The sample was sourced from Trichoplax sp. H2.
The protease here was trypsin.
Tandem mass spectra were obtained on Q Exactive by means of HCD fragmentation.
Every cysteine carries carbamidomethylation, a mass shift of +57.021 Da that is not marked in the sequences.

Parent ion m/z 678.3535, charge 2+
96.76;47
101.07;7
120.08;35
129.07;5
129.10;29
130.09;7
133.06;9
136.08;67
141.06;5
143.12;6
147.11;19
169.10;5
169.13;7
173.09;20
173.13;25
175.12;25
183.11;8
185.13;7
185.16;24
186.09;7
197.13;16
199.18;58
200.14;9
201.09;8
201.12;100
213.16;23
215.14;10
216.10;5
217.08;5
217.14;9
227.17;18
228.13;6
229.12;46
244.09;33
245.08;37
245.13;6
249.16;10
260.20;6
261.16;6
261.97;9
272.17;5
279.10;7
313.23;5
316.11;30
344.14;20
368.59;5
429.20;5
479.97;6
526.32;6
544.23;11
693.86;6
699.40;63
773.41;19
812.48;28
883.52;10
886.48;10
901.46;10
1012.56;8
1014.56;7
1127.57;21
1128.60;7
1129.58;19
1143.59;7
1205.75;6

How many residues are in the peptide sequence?
Peptide length = 13 residues.

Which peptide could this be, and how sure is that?
DLDEALPALEAAK - almost certain, 99%

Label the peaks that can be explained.
ion	m/z
y1-H2O	129.10
y1-NH3	130.09
y1	147.11
y2-H2O	200.14
a2	201.12
b2	229.12
internal DEA	316.11
b3	344.14
internal LDEA	429.20
b5	544.23
y7	699.40
y8	812.48
y9	883.52
y10	1012.56

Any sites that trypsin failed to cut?
Zero.

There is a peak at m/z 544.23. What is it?
You are looking at b5 at m/z 544.23, which corresponds to the first 5 residues (DLDEA), charge 1+.

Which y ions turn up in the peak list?
y1, y7, y8, y9 and y10.

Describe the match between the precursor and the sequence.
The m/z should be 678.3563 in theory, so the error is -4.1 ppm.